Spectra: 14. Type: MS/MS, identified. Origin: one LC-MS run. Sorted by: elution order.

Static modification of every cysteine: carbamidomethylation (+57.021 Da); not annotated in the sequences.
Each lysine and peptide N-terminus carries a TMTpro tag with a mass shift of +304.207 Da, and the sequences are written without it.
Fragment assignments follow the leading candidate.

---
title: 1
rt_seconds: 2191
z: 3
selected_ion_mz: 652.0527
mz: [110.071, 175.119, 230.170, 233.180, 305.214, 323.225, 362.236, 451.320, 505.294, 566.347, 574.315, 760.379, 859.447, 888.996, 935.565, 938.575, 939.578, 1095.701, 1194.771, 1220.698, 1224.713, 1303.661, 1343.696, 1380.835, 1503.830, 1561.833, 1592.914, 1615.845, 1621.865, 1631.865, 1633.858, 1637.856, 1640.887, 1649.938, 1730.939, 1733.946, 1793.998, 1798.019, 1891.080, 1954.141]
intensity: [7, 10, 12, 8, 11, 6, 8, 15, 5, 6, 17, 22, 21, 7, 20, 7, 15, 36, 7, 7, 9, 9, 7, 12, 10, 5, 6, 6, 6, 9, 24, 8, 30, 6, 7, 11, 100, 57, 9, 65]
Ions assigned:
451.320  y(1) +K
566.347  y(2) +D
1095.701  y(4) +PK
1194.771  y(5) +V
1380.835  y(7) +GE
1592.914  y(9) +PD
362.236  b(1) +G
574.315  b(3) +PD
760.379  b(5) +GE
859.447  b(6) +V
1503.830  b(9) +PKD
1954.141  prec
305.214  whole tag
Hits: {"GPDGEVPKDK": "near certain"}

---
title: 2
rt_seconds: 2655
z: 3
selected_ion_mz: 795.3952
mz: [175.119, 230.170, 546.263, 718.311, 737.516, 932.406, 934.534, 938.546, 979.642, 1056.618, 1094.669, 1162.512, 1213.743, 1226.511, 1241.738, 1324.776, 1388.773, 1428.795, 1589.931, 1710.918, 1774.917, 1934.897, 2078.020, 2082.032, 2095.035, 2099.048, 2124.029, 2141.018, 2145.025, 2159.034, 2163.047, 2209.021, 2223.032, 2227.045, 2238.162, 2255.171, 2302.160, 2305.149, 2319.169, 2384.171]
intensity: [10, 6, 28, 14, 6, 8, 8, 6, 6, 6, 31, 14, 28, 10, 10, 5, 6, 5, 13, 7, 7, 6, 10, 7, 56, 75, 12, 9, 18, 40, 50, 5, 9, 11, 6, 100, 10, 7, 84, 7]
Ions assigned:
175.119  y(1) +R
546.263  y(5)
737.516  b(1) +K
979.642  b(3) +LE
1094.669  b(4) +D
1241.738  b(5) +F
1388.773  b(6) +M(ox)
932.406  y(9)-CH4SO
1226.511  y(11)-CH4SO
1324.776  b(6)-CH4SO
1774.917  b(10)-CH4SO
1213.743  a(5)
2384.171  prec
Hits: {"KLEDFM(ox)STM(ox)DANGER": "very likely"}

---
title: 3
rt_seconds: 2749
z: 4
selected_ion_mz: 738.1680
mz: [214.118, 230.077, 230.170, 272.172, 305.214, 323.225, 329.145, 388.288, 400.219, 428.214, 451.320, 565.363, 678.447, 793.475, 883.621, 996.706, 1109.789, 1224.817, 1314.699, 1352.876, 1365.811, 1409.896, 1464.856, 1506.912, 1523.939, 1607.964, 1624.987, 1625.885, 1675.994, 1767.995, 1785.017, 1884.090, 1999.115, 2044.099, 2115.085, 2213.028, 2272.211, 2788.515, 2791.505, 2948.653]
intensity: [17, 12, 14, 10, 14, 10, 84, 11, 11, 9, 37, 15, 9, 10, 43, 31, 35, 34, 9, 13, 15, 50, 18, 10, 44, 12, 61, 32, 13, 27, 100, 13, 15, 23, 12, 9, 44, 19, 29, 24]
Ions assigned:
451.320  y(1) +K
565.363  y(2) +N
678.447  y(3) +L
793.475  y(4) +D
2044.099  b(9)
2272.211  b(11) +LD
1409.896  b(4)-NH3
1523.939  b(5)-H2O
1767.995  b(7)-H2O
305.214  whole tag
Hits: {"QKKEDEDEELDLNK": "very likely"}

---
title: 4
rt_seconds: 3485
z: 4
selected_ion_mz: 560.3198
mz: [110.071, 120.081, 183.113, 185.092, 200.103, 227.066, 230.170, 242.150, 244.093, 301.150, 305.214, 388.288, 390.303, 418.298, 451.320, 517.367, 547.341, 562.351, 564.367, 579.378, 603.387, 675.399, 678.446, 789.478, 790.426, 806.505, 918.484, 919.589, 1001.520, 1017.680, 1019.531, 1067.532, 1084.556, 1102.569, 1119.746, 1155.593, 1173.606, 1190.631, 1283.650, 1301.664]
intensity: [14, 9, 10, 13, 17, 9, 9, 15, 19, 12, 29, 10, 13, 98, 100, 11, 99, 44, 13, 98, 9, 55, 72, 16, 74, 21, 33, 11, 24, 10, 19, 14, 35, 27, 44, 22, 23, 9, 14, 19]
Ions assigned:
451.320  y(1) +K
579.378  y(2) +Q
678.446  y(3) +V
806.505  y(4) +Q
919.589  y(5) +L
418.298  b(1) +L
547.341  b(2) +E
675.399  b(3) +Q
790.426  b(4) +D
918.484  b(5) +Q
1019.531  b(6) +T
562.351  y(2)-NH3
789.478  y(4)-NH3
1001.520  b(6)-H2O
1102.569  b(7)-H2O
1173.606  b(8)-H2O
1301.664  b(9)-H2O
390.303  a(1)
200.103  int AQ
242.150  int QL
244.093  int QD
301.150  int TAQ
305.214  whole tag
Hits: {"LEQDQTTAQLQVQK": "near certain"}

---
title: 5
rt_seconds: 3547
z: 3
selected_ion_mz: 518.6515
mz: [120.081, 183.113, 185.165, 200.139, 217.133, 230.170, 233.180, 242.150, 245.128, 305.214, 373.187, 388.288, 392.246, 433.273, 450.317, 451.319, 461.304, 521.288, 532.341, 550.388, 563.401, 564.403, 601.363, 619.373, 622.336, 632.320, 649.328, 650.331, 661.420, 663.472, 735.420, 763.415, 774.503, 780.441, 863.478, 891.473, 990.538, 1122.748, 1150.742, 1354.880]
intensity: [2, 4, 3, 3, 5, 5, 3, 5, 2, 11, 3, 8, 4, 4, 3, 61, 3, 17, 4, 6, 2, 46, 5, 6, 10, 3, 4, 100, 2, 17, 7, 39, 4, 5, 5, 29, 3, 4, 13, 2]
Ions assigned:
451.319  y(1) +K
564.403  y(2) +I
663.472  y(3) +V
392.246  b(1) +S
521.288  b(2) +E
650.331  b(3) +E
763.415  b(4) +L
891.473  b(5) +Q
990.538  b(6) +V
774.503  y(4)-NH3
632.320  b(3)-H2O
622.336  a(3)
735.420  a(4)
863.478  a(5)
242.150  int LQ
305.214  whole tag
Hits: {"SEELQVIK": "near certain"}

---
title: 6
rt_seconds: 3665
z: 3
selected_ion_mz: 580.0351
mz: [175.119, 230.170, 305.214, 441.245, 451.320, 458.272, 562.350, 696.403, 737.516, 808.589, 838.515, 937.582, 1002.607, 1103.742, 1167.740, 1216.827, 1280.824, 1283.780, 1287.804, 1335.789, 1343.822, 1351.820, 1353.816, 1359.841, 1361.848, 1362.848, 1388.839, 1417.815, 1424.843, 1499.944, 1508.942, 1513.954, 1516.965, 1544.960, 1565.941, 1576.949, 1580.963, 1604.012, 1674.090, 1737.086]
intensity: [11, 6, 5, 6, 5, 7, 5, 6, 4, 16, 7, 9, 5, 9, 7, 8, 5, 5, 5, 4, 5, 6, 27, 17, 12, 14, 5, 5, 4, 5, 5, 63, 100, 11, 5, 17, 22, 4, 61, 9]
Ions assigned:
175.119  y(1) +R
458.272  y(4) +PSV
737.516  b(1) +K
1167.740  b(5)
1280.824  b(6) +L
441.245  y(4)-NH3
838.515  y(8)-CH4SO
937.582  y(9)-CH4SO
1103.742  b(5)-CH4SO
1216.827  b(6)-CH4SO
808.589  a(2)
305.214  whole tag
Hits: {"KVM(ox)LALPSVR": "very likely"}

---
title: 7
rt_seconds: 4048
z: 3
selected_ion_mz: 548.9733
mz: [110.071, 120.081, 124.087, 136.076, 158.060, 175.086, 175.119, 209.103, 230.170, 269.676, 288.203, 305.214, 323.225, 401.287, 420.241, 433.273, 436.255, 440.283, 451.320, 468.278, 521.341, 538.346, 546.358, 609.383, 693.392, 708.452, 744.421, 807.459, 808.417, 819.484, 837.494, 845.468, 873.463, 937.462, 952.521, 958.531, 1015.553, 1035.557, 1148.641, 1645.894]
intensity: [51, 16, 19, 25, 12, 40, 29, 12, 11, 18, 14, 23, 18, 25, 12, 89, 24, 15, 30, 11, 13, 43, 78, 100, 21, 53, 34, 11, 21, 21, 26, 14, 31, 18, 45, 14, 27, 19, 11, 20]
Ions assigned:
175.119  y(1) +R
288.203  y(2) +L
401.287  y(3) +L
538.346  y(4) +H
269.676  y(4)^2+
609.383  y(5) +A
708.452  y(6) +V
837.494  y(7) +E
952.521  y(8) +D
433.273  b(1) +Q
546.358  b(2) +L
693.392  b(3) +M(ox)
808.417  b(4) +D
937.462  b(5) +E
819.484  y(7)-H2O
1035.557  y(9)-CH4SO
1148.641  y(10)-CH4SO
744.421  b(4)-CH4SO
873.463  b(5)-CH4SO
209.103  int AH
110.071  H immonium
305.214  whole tag
Hits: {"QLM(ox)DEVAHLLR": "near certain"}

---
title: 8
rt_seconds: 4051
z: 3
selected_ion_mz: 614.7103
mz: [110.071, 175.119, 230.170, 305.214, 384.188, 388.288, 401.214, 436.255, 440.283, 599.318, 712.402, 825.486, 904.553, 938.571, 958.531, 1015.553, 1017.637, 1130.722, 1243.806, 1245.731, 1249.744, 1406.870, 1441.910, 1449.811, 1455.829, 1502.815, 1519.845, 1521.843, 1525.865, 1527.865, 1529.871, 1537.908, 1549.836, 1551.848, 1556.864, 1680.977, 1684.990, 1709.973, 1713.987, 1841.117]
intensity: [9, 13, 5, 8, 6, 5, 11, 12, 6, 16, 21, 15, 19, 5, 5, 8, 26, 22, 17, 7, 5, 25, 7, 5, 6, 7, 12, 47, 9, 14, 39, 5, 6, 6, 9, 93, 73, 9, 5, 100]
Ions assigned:
175.119  y(1) +R
401.214  y(3) +PE
904.553  y(5) +AK
1017.637  y(6) +I
1130.722  y(7) +I
1243.806  y(8) +I
1406.870  y(9) +Y
436.255  b(1) +M
599.318  b(2) +Y
712.402  b(3) +I
825.486  b(4) +I
938.571  b(5) +I
1441.910  b(7) +AK
384.188  y(3)-NH3
305.214  whole tag
Hits: {"MYIIIAKPER": "near certain"}

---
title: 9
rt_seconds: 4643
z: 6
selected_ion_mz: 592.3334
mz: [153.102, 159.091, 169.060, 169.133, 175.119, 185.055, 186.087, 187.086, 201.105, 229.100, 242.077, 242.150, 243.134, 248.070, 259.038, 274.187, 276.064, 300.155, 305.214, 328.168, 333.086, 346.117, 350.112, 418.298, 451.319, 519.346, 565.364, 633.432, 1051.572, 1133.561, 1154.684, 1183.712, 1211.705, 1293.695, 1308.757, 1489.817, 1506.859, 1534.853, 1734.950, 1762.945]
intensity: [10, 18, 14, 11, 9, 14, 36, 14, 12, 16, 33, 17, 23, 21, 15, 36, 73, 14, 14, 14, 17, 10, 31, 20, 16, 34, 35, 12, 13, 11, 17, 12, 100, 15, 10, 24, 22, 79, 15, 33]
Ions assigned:
175.119  y(1) +R
274.187  y(2) +V
1293.695  y(8)
1489.817  y(10) +PV
1154.684  b(8)
1211.705  b(9) +G
1308.757  b(10) +P
1534.853  b(12) +PE
1762.945  b(14) +PM
1183.712  a(9)
1506.859  a(12)
1734.950  a(14)
328.168  int PMV
305.214  whole tag
Hits: {"VGTLRPPEGPPEPMVVVPVDVEKEDVR": "very likely"}

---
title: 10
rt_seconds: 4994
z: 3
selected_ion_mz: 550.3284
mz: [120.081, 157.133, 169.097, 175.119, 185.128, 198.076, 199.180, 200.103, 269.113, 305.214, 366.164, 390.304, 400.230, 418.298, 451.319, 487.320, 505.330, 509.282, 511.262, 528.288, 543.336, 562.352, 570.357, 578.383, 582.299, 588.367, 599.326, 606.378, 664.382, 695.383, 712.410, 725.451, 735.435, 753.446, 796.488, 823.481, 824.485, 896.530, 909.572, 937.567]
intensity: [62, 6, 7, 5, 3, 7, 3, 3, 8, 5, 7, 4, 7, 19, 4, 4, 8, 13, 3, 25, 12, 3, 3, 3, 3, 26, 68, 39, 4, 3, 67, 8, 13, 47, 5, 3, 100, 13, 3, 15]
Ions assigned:
175.119  y(1) +R
400.230  y(3) +QP
528.288  y(4) +Q
599.326  y(5) +A
712.410  y(6) +L
896.530  y(8) +AI
418.298  b(1) +L
505.330  b(2) +S
606.378  b(3) +T
753.446  b(4) +F
824.485  b(5) +A
937.567  b(6) +I
511.262  y(4)-NH3
582.299  y(5)-NH3
695.383  y(6)-NH3
487.320  b(2)-H2O
588.367  b(3)-H2O
735.435  b(4)-H2O
390.304  a(1)
578.383  a(3)
725.451  a(4)
796.488  a(5)
909.572  a(6)
157.133  int AI-CO
185.128  int AI
200.103  int AQ
120.081  F immonium
305.214  whole tag
Hits: {"LSTFAILAQQPR": "near certain"}

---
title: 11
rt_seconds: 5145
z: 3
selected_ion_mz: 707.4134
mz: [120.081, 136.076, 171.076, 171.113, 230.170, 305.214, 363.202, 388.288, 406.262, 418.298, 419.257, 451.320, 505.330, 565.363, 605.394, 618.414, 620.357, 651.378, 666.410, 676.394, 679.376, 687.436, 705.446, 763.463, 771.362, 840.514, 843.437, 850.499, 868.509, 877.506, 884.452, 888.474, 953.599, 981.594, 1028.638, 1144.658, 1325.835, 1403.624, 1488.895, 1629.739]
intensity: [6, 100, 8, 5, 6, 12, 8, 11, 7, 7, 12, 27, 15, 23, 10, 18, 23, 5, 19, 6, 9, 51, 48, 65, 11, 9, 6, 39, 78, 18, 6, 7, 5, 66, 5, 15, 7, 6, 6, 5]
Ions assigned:
451.320  y(1) +K
565.363  y(2) +N
666.410  y(3) +T
763.463  y(4) +P
877.506  y(5) +N
406.262  b(1) +T
505.330  b(2) +V
618.414  b(3) +L
705.446  b(4) +S
868.509  b(5) +Y
981.594  b(6) +L
1144.658  b(7) +Y
687.436  b(4)-H2O
850.499  b(5)-H2O
840.514  a(5)
953.599  a(6)
136.076  Y immonium
305.214  whole tag
Hits: {"TVLSYLYVNPTNK": "near certain"}

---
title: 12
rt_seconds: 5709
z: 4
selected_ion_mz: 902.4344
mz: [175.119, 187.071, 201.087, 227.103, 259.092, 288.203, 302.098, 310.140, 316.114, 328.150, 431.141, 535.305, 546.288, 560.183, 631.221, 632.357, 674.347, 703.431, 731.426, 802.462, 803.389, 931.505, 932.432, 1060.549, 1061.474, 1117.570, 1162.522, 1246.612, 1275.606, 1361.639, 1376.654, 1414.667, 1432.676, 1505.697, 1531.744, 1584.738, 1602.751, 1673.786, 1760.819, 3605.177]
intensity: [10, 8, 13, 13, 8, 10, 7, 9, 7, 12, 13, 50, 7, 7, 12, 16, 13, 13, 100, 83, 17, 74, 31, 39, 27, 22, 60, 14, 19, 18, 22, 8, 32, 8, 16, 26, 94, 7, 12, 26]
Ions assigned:
175.119  y(1) +R
288.203  y(2) +L
546.288  y(4) +EE
674.347  y(5) +Q
803.389  y(6) +E
932.432  y(7) +E
1061.474  y(8) +E
1162.522  y(9) +T
1275.606  y(10) +L
1376.654  y(11) +T
1505.697  y(12) +E
1673.786  y(14) +AP
1760.819  y(15) +S
535.305  b(2) +TE
632.357  b(3) +P
731.426  b(4) +V
802.462  b(5) +A
931.505  b(6) +E
1060.549  b(7) +E
1117.570  b(8) +G
1246.612  b(9) +E
1361.639  b(10) +D
1432.676  b(11) +A
1531.744  b(12) +V
1584.738  y(13)-H2O
1414.667  b(11)-H2O
703.431  a(4)
187.071  int EG
201.087  int AE
227.103  int EP
259.092  int EE
302.098  int GED
310.140  int PET-H2O
316.114  int EEG
328.150  int PET
431.141  int EGED
Hits: {"TEPVAEEGEDAVAMLSAPETLTEEEQEELR": "near certain"}

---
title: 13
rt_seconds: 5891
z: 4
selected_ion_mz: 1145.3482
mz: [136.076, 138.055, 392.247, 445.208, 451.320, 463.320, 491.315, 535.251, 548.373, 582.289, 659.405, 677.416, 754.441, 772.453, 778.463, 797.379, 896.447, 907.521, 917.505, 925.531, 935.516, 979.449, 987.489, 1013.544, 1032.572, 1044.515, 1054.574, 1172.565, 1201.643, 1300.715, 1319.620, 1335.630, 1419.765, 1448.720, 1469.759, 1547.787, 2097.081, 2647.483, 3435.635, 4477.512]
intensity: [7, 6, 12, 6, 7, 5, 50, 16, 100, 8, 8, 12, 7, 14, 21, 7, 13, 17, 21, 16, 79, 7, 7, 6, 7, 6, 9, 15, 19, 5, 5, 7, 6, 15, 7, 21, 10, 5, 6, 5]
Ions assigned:
451.320  y(1) +K
548.373  y(2) +P
677.416  y(3) +E
778.463  y(4) +T
925.531  y(5) +F
1054.574  y(6) +E
1201.643  y(7) +F
1300.715  y(8) +V
2097.081  y(16)
392.247  b(1) +S
491.315  b(2) +V
772.453  b(5) +PPS
935.516  b(6) +Y
1032.572  b(7) +P
1469.759  b(11)
659.405  y(3)-H2O
907.521  y(5)-H2O
754.441  b(5)-H2O
917.505  b(6)-H2O
463.320  a(2)
445.208  int PPSY
535.251  int PPPQD
582.289  int PDGIAQ
136.076  Y immonium
Hits: {"SVPPSYPPPQDPLNQGQYLVPDGIAQSQVFEFTEPK": "very likely"}

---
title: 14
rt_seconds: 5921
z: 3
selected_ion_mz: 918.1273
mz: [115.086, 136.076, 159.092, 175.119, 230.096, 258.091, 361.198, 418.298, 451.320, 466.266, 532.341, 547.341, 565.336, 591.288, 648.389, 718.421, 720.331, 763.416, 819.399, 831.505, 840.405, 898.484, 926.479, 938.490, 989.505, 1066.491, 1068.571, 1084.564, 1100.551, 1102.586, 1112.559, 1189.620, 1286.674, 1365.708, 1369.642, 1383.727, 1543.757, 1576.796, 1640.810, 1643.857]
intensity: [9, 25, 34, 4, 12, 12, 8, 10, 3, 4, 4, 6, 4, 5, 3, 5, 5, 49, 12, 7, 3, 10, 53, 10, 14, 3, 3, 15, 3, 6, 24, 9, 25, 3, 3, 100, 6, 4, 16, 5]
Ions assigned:
175.119  y(1) +R
361.198  y(2) +W
591.288  y(4) +TE
720.331  y(5) +E
819.399  y(6) +V
989.505  y(8) +AV
1102.586  y(9) +L
1189.620  y(10) +S
1286.674  y(11) +P
1383.727  y(12) +P
1543.757  y(13) +C
1640.810  y(14) +P
418.298  b(1) +I
547.341  b(2) +E
648.389  b(3) +T
763.416  b(4) +D
926.479  b(5) +Y
1112.559  b(6) +W
1369.642  b(8) +PC
1365.708  y(12)-H2O
898.484  a(5)
1084.564  a(6)
230.096  int PC-CO
258.091  int PC
466.266  int PPSLA
565.336  int PPSLAV
136.076  Y immonium
159.092  W immonium
Hits: {"IETDYWPCPPSLAVVETEWR": "near certain"}

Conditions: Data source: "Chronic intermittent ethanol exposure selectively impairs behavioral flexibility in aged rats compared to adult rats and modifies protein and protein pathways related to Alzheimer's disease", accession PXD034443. Derived from Rattus norvegicus. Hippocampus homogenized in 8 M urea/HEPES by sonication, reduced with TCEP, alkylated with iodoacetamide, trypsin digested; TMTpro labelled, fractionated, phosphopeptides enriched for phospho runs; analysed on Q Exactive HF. Experimental condition: material: hippocampus; time: aged (70 weeks old at start); tmt mix: ethanol gavage and water gavage rats; fraction: 23. The digesting enzyme was trypsin. MS used: Q Exactive HF.